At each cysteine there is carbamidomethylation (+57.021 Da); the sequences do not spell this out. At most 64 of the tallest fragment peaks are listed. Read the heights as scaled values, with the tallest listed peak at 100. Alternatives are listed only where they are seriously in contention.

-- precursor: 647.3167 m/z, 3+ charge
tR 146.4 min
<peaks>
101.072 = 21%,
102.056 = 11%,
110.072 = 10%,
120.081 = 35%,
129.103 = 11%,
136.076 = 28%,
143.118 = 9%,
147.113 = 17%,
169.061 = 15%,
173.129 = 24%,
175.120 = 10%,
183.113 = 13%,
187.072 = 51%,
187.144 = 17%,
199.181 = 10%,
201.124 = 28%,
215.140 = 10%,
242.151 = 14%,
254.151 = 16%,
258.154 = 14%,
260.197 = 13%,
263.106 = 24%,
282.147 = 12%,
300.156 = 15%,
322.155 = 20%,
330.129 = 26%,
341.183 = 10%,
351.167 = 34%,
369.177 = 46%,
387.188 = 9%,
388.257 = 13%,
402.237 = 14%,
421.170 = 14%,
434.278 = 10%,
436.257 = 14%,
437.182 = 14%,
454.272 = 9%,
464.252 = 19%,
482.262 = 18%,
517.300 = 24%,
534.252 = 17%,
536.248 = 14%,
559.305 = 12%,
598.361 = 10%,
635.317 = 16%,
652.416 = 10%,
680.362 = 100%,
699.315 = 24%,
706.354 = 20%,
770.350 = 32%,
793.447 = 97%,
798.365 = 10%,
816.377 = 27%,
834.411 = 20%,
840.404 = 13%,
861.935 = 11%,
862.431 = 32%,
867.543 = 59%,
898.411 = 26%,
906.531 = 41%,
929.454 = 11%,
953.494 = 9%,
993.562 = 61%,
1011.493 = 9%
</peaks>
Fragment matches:
175.120 → y1
322.155 → y2
437.182 → y3
536.248 → y4
699.315 → y5
770.350 → y6
898.411 → y7
1011.493 → y8
201.124 → b2
816.377 → b8
929.454 → b9
635.317 → y5-CH4SO
706.354 → y6-CH4SO
834.411 → y7-CH4SO
183.113 → b2-H2O
798.365 → b8-H2O
173.129 → a2
330.129 → int EEA
101.072 → imm. Q
102.056 → imm. E
136.076 → imm. Y
Interpretation: LSEEASQALIQAYVDM[Oxidation]R, probability 99%
Mods: oxidation on M16
Elemental formula: C82H134N22O30S
Calculated monoisotopic mass: 1938.9357 Da
Share of listed intensity explained: 29%
Protein's organism: Gallus gallus

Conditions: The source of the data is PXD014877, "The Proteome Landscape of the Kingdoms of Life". The proteins had been digested by trypsin. Acquired on Q Exactive with HCD.